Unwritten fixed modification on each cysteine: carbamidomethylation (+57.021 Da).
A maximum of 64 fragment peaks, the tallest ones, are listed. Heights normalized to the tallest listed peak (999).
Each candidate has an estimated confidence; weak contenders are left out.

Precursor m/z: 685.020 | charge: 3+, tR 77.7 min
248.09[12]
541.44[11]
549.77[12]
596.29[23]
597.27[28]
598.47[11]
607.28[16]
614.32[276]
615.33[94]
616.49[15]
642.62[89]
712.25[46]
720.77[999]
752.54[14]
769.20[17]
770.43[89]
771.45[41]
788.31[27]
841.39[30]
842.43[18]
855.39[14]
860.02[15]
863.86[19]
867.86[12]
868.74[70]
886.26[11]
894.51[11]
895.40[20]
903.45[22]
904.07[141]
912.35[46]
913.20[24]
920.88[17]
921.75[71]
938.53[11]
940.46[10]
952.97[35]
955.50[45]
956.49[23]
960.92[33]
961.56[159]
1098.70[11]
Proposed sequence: LVDWGKAVASANARPPTADN
Confidence: 0.99
Explained intensity: 66% | Cleavages seen: 5 of 19 | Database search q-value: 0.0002 | Protein: Probable pyruvate decarboxylase Pdc101 (pdc101, Q92345) | Precursor neutral mass: 2052.038 Da
Identified fragments: 720.77: b14++; 614.32: y6; 615.33: y6 M+1; 642.62: b13++ or y13++; 770.43: y7 or b7; 955.50: y9; 960.92: b19++; 841.39: y8; 597.27: y6-NH3; 596.29: y6-H2O; 956.49: y9 M+1; 903.45: b18++; 842.43: y8 M+1; 598.47: y6-NH3 M+1

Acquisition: Material from Schizosaccharomyces pombe OY26 was analysed. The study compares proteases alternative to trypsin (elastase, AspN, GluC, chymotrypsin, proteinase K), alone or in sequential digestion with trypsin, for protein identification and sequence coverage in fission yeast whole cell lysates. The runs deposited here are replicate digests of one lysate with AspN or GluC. Sample conditions: strain: oy26; material: whole cell lysate; extract: in-gel digest with GluC. Proteolytic enzyme: Glu-C. Peptides were fragmented with CID and the spectra were recorded on LTQ Orbitrap Elite. MS2 resolution: low (0.5 m/z tolerance).